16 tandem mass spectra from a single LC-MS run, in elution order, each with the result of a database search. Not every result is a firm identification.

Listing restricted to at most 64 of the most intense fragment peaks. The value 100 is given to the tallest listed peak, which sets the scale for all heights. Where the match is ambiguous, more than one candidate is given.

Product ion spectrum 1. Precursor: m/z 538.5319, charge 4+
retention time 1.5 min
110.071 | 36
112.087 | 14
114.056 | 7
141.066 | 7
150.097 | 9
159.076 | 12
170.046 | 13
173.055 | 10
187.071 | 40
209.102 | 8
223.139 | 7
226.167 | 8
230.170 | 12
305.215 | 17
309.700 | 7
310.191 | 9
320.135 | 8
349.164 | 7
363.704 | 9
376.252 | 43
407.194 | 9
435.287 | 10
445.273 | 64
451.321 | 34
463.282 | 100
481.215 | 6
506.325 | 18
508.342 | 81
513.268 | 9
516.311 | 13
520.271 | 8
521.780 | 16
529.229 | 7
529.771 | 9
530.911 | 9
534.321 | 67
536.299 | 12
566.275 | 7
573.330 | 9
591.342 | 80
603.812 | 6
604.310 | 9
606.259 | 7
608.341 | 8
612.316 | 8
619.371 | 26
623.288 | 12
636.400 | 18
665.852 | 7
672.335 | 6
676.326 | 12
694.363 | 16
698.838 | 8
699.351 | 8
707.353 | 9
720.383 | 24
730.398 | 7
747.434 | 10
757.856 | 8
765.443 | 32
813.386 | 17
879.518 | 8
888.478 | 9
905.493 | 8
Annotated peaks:
y1 +K[+304.2071]	451.321
y2 +G	508.342
y3 +Q	636.400
y4 +E	765.443
b1 +[+304.2071]-A	376.252
b2 +S	463.282
b3 +A	534.321
b4 +G	591.342
b5 +E	720.383
b12^2+	757.856
y3-NH3	619.371
y3-NH3^2+	310.191
y4-H2O	747.434
y10-NH3^2+	707.353
b2-H2O	445.273
b3-H2O	516.311
b4-H2O	573.330
a2	435.287
a3	506.325
SA-H2O internal	141.066
SA internal	159.076
GD internal	173.055
GE internal	187.071
AH internal	209.102
H immonium	110.071
R-NH3 immonium	112.087
tag ion	305.215
ID: [+304.2071]-ASAGEGDQ[+0.9840]AHREQGK[+304.2071] as its M+1 isotope (good)
Calculated monoisotopic mass: 2149.1009 Da
Source protein: Synemin (SYNM, O15061)
Precursor neutral mass: 2150.098 Da (M+1 peak)
Order not fixed by the main ion series: G6-R11

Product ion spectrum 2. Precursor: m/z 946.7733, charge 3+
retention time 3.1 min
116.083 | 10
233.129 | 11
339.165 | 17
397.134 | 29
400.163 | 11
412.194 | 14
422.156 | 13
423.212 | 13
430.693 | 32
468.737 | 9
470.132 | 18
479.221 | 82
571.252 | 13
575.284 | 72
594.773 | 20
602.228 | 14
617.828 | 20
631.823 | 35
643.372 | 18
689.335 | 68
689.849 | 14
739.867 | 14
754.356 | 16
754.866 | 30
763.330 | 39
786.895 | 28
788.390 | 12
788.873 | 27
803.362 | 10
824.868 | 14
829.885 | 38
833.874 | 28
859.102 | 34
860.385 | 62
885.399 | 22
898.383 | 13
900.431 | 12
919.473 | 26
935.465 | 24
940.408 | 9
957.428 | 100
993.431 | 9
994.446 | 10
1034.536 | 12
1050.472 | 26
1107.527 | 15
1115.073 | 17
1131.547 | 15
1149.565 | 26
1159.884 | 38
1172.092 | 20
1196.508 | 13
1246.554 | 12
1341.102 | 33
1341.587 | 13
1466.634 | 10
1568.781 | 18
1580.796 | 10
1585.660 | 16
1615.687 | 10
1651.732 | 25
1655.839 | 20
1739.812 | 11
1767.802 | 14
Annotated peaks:
y5	763.330
y6 +P	860.385
y6^2+	430.693
y7 +P	957.428
y7^2+	479.221
b5	935.465
b6 +V	1034.536
b7 +D	1149.565
b7^2+	575.284
b8^2+ +I	631.823
b9^2+ +D	689.335
b11^2+ +EC[+57.0215]	833.874
b12 +T	1767.802
y3-NH3	423.212
y7-NH3	940.408
b7-H2O	1131.547
b11-H2O^2+	824.868
ID: [+304.2071]-RGEQC[+57.0215]VDIDEC[+57.0215]TIPPYC[+57.0215]HQR as its M+1 isotope (firm)
Calculated monoisotopic mass: 2836.3016 Da
Source protein: EGF-containing fibulin-like extracellular matrix protein 1 (EFEMP1, Q12805)
Precursor neutral mass: 2837.298 Da (M+1 peak)
Order not fixed by the main ion series: R1-C5, E10-C11, Y16-R20

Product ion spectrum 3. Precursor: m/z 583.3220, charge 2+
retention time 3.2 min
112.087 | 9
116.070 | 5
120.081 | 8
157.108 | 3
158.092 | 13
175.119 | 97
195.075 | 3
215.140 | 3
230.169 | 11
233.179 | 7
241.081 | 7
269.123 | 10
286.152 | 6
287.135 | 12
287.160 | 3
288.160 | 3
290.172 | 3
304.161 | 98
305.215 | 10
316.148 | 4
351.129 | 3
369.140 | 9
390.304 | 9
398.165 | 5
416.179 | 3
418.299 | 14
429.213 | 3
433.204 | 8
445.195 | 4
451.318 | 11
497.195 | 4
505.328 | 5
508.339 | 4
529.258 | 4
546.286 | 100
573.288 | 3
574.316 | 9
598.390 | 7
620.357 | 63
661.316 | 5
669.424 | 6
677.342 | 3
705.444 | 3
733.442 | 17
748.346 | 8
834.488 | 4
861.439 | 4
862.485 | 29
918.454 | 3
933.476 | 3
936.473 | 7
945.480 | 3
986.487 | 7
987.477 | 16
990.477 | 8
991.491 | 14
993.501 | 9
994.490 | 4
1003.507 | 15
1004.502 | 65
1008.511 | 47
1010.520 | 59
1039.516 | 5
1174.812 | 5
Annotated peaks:
y1 +R	175.119
y2 +E	304.161
y3 +E	433.204
y4 +I	546.286
y5 +D	661.316
y6 +S	748.346
b1 +[+304.2071]-L	418.299
b2 +S	505.328
b3 +D	620.357
b4 +I	733.442
b5 +E	862.485
y1-H2O	157.108
y1-NH3	158.092
y2-H2O	286.152
y2-NH3	287.135
y3-NH3	416.179
y4-NH3	529.258
a1	390.304
a4	705.444
a5	834.488
prec-H2O^2+	574.316
SDI internal	316.148
SDIE internal	445.195
R-NH3 immonium	112.087
tag ion	305.215
ID: [+304.2071]-LSDIEER (fair); [+304.2071]-ISDLEER (speculative)
The sequence fits with Ile and with Leu.
Precursor neutral mass: 1164.629 Da

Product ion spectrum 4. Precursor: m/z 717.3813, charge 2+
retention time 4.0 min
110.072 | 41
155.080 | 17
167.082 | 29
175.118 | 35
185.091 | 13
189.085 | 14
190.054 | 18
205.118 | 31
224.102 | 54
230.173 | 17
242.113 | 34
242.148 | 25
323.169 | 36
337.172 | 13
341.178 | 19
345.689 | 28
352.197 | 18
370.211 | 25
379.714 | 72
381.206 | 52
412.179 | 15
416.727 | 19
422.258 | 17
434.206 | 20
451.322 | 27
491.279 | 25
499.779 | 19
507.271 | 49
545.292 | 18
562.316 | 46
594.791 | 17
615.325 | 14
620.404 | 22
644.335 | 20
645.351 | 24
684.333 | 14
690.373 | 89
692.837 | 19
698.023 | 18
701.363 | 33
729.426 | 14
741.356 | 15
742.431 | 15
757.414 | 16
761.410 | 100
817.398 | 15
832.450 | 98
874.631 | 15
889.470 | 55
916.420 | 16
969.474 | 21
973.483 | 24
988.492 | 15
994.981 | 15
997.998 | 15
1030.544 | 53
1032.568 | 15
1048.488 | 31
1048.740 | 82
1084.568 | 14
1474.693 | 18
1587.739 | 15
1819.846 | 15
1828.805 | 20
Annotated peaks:
y2 +SV	205.118
y6	545.292
b2 +[+304.2071]-GE	491.279
b3 +A	562.316
b4 +Q	690.373
b5 +A	761.410
b6 +A	832.450
b7 +G	889.470
GPS-H2O internal	224.102
GPS internal	242.113
ID: [+304.2071]-GEAQAAGPSGVSV (firm)
Calculated monoisotopic mass: 1432.7483 Da
Precursor mass error: -0.1 ppm
Source protein: Kelch repeat and BTB domain-containing protein 11 (KBTBD11, O94819)
Precursor neutral mass: 1432.748 Da
Order not fixed by the main ion series: G1-E2, P8-V11, S12-V13

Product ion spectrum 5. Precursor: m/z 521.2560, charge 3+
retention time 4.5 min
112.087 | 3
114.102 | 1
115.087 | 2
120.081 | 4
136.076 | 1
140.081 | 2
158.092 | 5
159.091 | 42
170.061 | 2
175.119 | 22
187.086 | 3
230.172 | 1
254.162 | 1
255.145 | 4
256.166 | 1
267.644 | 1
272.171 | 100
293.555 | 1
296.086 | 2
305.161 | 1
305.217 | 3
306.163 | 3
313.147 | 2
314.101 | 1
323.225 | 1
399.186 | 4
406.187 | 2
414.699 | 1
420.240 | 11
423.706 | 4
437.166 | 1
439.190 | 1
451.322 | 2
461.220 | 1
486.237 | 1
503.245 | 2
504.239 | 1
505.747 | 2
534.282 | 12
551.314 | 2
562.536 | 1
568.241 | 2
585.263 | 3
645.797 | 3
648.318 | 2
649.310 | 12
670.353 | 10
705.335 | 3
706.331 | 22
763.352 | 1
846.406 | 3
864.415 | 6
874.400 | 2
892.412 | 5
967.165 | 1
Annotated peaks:
y1 +R	175.119
y2 +P	272.171
y6	670.353
b1 +[+304.2071]-D	420.240
b2 +N	534.282
b3 +D	649.310
b4 +G	706.331
b5 +W	892.412
y1-NH3	158.092
y2-H2O	254.162
y2-NH3	255.145
y4-NH3	439.190
b5-H2O	874.400
a5	864.415
LTS[-18.0106]D internal	399.186
R-NH3 immonium	112.087
W immonium	159.091
ID: [+304.2071]-DNDGWLTS[-18.0106]DPR (tentative); [+304.2071]-DNDGWLTSD[-18.0106]PR (speculative); [+304.2071]-DNDGWLT[-18.0106]SDPR (speculative)
Same sequence; the site is what is uncertain.
Source protein: Fibrinogen beta chain (FGB, P02675)
Precursor neutral mass: 1560.746 Da

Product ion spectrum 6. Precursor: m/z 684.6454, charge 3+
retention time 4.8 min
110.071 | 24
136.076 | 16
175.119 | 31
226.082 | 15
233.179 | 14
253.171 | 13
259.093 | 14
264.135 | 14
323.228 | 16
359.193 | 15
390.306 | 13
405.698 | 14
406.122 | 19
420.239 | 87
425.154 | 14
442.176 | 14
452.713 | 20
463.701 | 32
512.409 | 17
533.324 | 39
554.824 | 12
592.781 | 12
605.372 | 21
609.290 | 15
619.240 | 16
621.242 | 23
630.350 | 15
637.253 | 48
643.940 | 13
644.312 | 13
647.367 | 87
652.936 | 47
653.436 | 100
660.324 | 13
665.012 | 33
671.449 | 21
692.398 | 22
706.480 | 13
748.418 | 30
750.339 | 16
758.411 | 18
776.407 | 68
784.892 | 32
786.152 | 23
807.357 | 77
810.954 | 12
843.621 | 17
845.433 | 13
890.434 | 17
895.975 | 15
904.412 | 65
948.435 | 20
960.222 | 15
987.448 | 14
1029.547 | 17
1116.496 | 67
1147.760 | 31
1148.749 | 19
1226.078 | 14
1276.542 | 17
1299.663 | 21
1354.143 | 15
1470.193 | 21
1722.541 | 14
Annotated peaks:
y1 +R	175.119
y5	637.253
y6 +I	750.339
y7 +G	807.357
y8 +P	904.412
y8^2+	452.713
y9 +T[-18.0106]	987.448
y10 +E	1116.496
b1 +[+304.2071]-D	420.239
b2 +I	533.324
b3 +N	647.367
b4 +E	776.407
a4	748.418
C[+57.0215]MN internal	406.122
ID: [+304.2071]-DINEC[+57.0215]ET[-18.0106]PGIC[+57.0215]MNGR (good)
Calculated monoisotopic mass: 2050.9195 Da
Precursor mass error: -2.5 ppm
Source protein: Fibrillin-1 (FBN1, P35555)
Precursor neutral mass: 2050.914 Da
Order not fixed by the main ion series: C11-G14

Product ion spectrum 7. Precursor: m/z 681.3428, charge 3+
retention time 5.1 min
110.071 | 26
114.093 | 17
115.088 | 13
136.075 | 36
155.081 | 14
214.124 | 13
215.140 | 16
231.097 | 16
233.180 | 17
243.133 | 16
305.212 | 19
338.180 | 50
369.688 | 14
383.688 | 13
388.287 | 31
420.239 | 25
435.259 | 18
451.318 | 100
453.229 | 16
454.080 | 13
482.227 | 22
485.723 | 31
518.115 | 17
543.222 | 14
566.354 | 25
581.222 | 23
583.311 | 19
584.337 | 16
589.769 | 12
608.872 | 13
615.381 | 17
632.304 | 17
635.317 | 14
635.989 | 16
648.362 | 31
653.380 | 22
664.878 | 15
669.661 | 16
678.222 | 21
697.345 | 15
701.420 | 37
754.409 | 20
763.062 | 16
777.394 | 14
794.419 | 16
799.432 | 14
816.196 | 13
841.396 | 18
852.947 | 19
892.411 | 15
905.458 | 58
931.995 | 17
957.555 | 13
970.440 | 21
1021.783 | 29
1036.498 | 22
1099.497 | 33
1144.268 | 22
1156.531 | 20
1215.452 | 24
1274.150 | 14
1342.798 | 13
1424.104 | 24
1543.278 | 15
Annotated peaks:
y1 +K[+304.2071]	451.318
y3 +SY	701.420
b1 +[+304.2071]-D	420.239
b3 +YN	697.345
b5 +SG	841.396
b6 +E	970.440
b7 +E	1099.497
Y immonium	136.075
tag ion	305.212
ID: [+304.2071]-DYNSGEELESYK[+304.2071] (firm)
Calculated monoisotopic mass: 2041.0137 Da
Precursor mass error: -3.5 ppm
Source protein: Serine-threonine kinase receptor-associated protein (STRAP, Q9Y3F4)
Precursor neutral mass: 2041.007 Da
Order not fixed by the main ion series: Y2-N3, S4-G5, L8-E9, S10-Y11

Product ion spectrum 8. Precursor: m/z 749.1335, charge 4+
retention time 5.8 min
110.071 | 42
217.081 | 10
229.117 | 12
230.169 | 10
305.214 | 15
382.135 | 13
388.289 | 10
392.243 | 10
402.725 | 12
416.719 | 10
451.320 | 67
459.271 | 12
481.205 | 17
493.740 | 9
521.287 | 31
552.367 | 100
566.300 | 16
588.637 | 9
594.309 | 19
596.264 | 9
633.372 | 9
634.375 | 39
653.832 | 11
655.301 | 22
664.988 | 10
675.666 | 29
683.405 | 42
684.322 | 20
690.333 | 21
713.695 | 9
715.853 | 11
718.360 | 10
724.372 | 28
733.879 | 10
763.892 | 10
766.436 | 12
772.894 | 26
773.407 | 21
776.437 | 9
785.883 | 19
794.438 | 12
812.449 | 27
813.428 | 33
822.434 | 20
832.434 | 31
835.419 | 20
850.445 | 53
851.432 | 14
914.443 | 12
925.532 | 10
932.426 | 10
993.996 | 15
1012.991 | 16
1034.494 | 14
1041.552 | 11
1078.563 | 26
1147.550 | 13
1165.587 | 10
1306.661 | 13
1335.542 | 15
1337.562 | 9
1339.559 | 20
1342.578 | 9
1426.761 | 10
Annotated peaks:
y1 +K[+304.2071]	451.320
y2 +T	552.367
y3 +M	683.405
y4 +E	812.449
y5 +I	925.532
y8 +HED	1306.661
y8^2+	653.832
b1 +[+304.2071]-S	392.243
b2 +E	521.287
b3 +L	634.375
b5 +DT	850.445
b7 +ID	1078.563
b8 +S	1165.587
b15^2+	1034.494
y4-H2O	794.438
b5-H2O	832.434
b11-NH3^2+	785.883
b12-NH3^2+	835.419
DT internal	217.081
LD internal	229.117
HED internal	382.135
VHED internal	481.205
H immonium	110.071
tag ion	305.214
ID: [+304.2071]-SELDTIDSQ[+0.9840]HRVHEDIEMTK[+304.2071] as its M+1 isotope (good)
Calculated monoisotopic mass: 2991.5105 Da
Source protein: Excitatory amino acid transporter 2 (SLC1A2, P43004)
Precursor neutral mass: 2992.505 Da (M+1 peak)
Order not fixed by the main ion series: D4-T5, I6-D7, Q9-V12, H13-D15

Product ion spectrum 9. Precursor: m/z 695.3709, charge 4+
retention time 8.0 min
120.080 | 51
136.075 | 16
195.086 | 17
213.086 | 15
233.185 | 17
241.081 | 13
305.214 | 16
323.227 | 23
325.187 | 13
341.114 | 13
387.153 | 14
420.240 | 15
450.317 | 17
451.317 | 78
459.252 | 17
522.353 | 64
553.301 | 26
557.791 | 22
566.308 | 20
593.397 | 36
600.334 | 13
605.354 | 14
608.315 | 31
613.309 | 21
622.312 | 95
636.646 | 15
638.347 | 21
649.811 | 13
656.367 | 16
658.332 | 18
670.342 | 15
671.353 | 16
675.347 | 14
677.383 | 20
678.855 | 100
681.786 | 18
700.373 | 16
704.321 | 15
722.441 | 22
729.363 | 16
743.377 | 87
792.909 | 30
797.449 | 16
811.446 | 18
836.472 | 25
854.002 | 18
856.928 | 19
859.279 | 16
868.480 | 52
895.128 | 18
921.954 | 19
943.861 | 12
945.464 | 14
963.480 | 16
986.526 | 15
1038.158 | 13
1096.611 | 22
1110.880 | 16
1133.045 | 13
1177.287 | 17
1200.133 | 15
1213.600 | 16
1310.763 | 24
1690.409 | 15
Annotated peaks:
y1 +K[+304.2071]	451.317
y2 +A	522.353
y3 +A	593.397
y4 +E	722.441
b6	986.526
b8^2+ +EQ	622.312
b9^2+ +I	678.855
b10^2+ +E	743.377
b11^2+ +V	792.909
b13^2+ +EE	921.954
b5-H2O^2+	420.240
b8-H2O^2+	613.309
b9-NH3^2+	670.342
b14-H2O^2+	963.480
tag ion	305.214
ID: [+304.2071]-TSHVQEEQIEVEETIEAAK[+304.2071] (firm)
Calculated monoisotopic mass: 2777.4580 Da
Precursor mass error: -1.3 ppm
Source protein: Neurofilament light polypeptide (NEFL, P07196)
Precursor neutral mass: 2777.454 Da
Order not fixed by the main ion series: T1-E6, E7-Q8, T14-I15

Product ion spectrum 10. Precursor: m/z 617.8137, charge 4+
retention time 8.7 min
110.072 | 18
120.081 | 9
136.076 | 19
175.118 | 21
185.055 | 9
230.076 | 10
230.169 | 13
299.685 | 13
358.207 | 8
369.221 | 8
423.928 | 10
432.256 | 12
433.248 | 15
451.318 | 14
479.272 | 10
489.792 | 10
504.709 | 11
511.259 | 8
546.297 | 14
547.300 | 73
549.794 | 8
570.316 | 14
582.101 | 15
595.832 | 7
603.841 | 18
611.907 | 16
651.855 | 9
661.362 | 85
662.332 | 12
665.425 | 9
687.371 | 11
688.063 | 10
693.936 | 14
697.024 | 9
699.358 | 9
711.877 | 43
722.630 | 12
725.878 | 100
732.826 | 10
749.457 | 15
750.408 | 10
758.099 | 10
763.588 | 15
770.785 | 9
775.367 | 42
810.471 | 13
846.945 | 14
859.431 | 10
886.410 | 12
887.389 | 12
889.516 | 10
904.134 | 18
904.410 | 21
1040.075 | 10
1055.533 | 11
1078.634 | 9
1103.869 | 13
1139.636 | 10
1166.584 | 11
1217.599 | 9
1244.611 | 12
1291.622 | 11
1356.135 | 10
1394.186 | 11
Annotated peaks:
y1 +R	175.118
y4 +GTV	432.256
y5 +N	546.297
y7 +ND	775.367
y8 +E	904.410
b3^2+ +[+304.2071]-REF	369.221
b4^2+ +Q	433.248
b5^2+ +L	489.792
b6^2+ +D	547.300
b7^2+ +L	603.841
b8^2+ +D	661.362
b9^2+ +E	725.878
b11^2+ +IE	846.945
y3-NH3	358.207
y8-H2O	886.410
y8-NH3	887.389
ND internal	230.076
F immonium	120.081
ID: [+304.2071]-REFQLDLDEIENDNGTVR as its M+1 isotope (firm)
Calculated monoisotopic mass: 2466.2311 Da
Source protein: Cytoskeleton-associated protein 5 (CKAP5, Q14008)
Precursor neutral mass: 2467.226 Da (M+1 peak)
Order not fixed by the main ion series: R1-F3, N12-D13, G15-V17

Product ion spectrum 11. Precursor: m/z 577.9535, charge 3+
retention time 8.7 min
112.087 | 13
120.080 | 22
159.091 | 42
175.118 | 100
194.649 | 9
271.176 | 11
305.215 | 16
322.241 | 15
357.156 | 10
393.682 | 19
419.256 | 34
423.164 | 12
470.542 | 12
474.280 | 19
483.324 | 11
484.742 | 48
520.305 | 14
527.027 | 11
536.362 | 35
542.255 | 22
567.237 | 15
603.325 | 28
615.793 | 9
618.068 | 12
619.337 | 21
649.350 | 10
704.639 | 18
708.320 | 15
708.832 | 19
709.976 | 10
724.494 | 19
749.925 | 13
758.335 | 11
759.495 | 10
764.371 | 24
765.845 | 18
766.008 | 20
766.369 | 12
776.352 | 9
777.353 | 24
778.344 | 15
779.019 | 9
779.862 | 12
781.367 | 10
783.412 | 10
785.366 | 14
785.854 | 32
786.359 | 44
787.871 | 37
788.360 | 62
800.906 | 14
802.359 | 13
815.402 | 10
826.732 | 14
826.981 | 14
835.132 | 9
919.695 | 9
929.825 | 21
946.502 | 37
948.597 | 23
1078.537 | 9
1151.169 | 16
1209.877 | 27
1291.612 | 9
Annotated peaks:
y1 +R	175.118
y3 +WL	474.280
y4 +E	603.325
y7 +LTE	946.502
y8^2+ +D[+21.9819]	542.255
b1 +[+304.2071]-N	419.256
b2 +T	520.305
b3 +E	649.350
b4 +D[+21.9819]	786.359
y2-NH3	271.176
y6-H2O	815.402
R-NH3 immonium	112.087
W immonium	159.091
tag ion	305.215
ID: [+304.2071]-NTEDLTEEWLR with a sodium ion in place of a proton (+21.982 Da) (unlocalised) (good)
Source protein: Glia maturation factor beta (GMFB, P60983)
Precursor neutral mass: 1730.839 Da

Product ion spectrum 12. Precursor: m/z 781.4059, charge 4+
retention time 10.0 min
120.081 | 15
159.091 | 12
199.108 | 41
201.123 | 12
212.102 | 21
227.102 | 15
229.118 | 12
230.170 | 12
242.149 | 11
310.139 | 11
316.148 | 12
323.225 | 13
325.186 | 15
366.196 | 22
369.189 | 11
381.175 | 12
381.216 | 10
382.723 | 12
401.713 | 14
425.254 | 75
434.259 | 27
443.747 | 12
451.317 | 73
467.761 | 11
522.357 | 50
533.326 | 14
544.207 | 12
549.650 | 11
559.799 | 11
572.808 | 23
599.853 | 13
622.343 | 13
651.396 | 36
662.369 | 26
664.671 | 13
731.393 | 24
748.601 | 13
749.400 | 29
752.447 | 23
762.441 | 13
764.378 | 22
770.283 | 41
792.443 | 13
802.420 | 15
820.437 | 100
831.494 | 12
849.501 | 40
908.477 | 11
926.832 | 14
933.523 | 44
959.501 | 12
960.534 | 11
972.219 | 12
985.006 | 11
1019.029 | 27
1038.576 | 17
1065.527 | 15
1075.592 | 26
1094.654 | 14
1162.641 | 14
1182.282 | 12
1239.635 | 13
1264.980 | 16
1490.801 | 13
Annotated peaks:
y1 +K[+304.2071]	451.317
y2 +A	522.357
y3 +E	651.396
y4 +T	752.447
y5 +P	849.501
y5^2+	425.254
y7 +PE	1075.592
b1 +[+304.2071]-E	434.259
b2 +V	533.326
b3 +E	662.369
b4 +S	749.400
b5 +A	820.437
b6 +L	933.523
y5-H2O	831.494
y6-H2O	960.534
b4-H2O	731.393
b5-H2O	802.420
a5	792.443
PT internal	199.108
TV internal	201.123
PE internal	227.102
VE internal	229.118
LQ internal	242.149
VES internal	316.148
ID: [+304.2071]-EVESALQTVDLNEGDAAPEPTEAK[+304.2071] as its M+1 isotope (good)
Calculated monoisotopic mass: 3120.5960 Da
Source protein: Breast carcinoma-amplified sequence 1 (BCAS1, O75363)
Precursor neutral mass: 3121.594 Da (M+1 peak)
Order not fixed by the main ion series: Q7-A17, P18-E19

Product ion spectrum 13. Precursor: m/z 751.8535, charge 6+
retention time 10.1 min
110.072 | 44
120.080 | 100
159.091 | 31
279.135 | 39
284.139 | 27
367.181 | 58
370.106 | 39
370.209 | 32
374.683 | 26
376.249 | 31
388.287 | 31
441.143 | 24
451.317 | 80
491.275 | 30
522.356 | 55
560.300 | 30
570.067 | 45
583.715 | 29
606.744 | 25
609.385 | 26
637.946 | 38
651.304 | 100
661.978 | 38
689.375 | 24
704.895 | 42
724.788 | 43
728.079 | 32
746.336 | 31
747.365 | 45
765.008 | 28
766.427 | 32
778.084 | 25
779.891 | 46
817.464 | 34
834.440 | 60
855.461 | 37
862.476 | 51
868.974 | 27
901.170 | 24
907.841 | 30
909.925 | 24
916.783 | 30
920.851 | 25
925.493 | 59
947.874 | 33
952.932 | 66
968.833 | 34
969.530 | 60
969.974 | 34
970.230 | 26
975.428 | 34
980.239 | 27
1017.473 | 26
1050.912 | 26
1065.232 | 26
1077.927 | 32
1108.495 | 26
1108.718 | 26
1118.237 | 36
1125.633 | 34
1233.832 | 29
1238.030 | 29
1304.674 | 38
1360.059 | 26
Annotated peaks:
y1 +K[+304.2071]	451.317
y2 +A	522.356
y3 +S	609.385
y8	1125.633
b1 +[+304.2071]-A	376.249
b2 +D	491.275
b3 +C[+57.0215]	651.304
b22-NH3^2+	1238.030
b24-NH3^2+	1360.059
H immonium	110.072
F immonium	120.080
W immonium	159.091
ID: [+304.2071]-ADC[+57.0215]PPGN[+0.9840]PAPTSNHGPDATEAEEDFVDPWTVQTSSAK[+304.2071] as its M+1 isotope (fair); [+304.2071]-ADC[+57.0215]PPGNPAPTSN[+0.9840]HGPDATEAEEDFVDPWTVQTSSAK[+304.2071] as its M+1 isotope (speculative)
Source protein: Tryptophan--tRNA ligase, cytoplasmic (WARS1, P23381)
Precursor neutral mass: 4505.077 Da (M+1 peak)

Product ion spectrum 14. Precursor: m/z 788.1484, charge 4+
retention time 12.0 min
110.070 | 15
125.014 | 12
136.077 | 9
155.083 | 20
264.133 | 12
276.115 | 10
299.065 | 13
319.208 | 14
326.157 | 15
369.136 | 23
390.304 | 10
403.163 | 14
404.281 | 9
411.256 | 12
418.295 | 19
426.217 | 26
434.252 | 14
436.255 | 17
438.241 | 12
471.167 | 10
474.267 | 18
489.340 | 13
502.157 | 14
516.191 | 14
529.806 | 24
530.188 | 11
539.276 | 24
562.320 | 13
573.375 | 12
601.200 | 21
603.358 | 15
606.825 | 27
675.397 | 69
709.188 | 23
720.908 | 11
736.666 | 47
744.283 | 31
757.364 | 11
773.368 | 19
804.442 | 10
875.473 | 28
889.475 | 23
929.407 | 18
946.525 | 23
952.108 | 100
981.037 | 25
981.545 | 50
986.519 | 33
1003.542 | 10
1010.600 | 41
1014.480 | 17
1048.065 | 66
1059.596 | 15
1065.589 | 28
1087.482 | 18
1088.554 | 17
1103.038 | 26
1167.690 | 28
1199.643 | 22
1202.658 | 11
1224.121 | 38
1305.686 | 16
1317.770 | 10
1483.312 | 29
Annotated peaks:
y5	573.375
y8 +DNS	889.475
y11 +PVN	1199.643
b1 +[+304.2071]-L	418.295
b2 +A	489.340
b4 +GE	675.397
b5 +E	804.442
b6 +A	875.473
b7 +A	946.525
b8 +L	1059.596
a1	390.304
ID: [+304.2071]-LAGEEAALGAELC[+57.0215]EETPVNDNSSIVVR as its M+2 isotope (good)
Calculated monoisotopic mass: 3146.5726 Da
Source protein: Kinesin heavy chain isoform 5A (KIF5A, Q12840)
Precursor neutral mass: 3148.564 Da (M+2 peak)
Order not fixed by the main ion series: G3-E4, G9-T16, P17-N19, D20-S22, S23-R27

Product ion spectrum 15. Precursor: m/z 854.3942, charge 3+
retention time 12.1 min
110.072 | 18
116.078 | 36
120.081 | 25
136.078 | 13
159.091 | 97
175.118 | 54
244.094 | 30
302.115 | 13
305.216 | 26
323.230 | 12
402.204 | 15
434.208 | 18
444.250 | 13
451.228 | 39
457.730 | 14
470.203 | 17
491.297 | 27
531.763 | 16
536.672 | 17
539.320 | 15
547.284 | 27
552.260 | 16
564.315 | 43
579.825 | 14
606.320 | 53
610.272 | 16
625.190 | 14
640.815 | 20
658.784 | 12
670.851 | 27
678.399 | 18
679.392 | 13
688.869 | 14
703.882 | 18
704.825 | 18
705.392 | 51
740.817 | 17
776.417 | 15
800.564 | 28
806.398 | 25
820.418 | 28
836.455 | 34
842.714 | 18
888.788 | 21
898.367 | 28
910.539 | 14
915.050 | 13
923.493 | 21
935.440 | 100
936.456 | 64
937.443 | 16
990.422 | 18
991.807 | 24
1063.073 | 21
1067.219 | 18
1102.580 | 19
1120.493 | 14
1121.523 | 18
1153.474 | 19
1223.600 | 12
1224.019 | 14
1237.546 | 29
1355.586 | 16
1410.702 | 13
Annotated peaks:
y1 +R	175.118
y3 +FE	451.228
y4 +L	564.315
b1 +[+304.2071]-W	491.297
b2 +D	606.320
b3 +V	705.392
b4 +D	820.418
b5 +D	935.440
b6 +W	1121.523
y3-NH3	434.208
y4-NH3	547.284
y9-NH3^2+	531.763
F immonium	120.081
W immonium	159.091
tag ion	305.216
ID: [+304.2071]-WDVDDWDN[+0.9840]ENSSARLFER as its M+2 isotope (tentative); [+304.2071]-WDVDDWDNEN[+0.9840]SSARLFER as its M+2 isotope (speculative)
Source protein: Spectrin beta chain, non-erythrocytic 1 (SPTBN1, Q01082)
Precursor neutral mass: 2560.161 Da (M+2 peak)

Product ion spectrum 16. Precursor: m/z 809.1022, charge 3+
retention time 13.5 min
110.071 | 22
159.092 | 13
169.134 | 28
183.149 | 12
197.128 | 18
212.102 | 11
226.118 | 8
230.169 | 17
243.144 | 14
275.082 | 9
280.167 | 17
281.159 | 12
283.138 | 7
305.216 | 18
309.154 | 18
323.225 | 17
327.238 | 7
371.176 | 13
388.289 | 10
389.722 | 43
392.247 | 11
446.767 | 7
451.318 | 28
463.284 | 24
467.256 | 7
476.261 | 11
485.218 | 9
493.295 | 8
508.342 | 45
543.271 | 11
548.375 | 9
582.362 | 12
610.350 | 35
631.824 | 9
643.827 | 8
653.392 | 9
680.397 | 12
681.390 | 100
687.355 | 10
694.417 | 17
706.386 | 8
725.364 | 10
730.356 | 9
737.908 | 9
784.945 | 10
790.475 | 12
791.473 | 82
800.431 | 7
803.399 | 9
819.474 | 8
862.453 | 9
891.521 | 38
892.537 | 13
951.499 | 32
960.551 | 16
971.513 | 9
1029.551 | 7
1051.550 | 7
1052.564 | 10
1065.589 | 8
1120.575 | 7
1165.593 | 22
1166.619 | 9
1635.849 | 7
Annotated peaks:
y1 +K[+304.2071]	451.318
y2 +G	508.342
y3 +W	694.417
y4 +P	791.473
y5 +C[+57.0215]	951.499
y5^2+	476.261
b1 +[+304.2071]-S	392.247
b2 +A	463.284
b3 +F	610.350
b4 +A	681.390
b6 +PI	891.521
b7 +C[+57.0215]	1051.550
b8 +N	1165.593
a3	582.362
a4	653.392
PV-CO internal	169.134
PV internal	197.128
NP internal	212.102
C[+57.0215]N internal	275.082
PIC[+57.0215] internal	371.176
PIC[+57.0215]N internal	485.218
W immonium	159.092
tag ion	305.216
ID: [+304.2071]-SAFAPIC[+57.0215]NPVLC[+57.0215]PWGK[+304.2071] (firm)
Calculated monoisotopic mass: 2424.2943 Da
Precursor mass error: -3.9 ppm
Source protein: S-formylglutathione hydrolase (ESD, P10768)
Precursor neutral mass: 2424.285 Da
Order not fixed by the main ion series: P5-I6, P9-L11

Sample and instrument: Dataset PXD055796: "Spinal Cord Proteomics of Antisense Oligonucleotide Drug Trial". The biological material was derived from Homo sapiens. Proteins were cut into peptides with trypsin. The fragmentation method was HCD, and the measurements were made on Orbitrap Astral.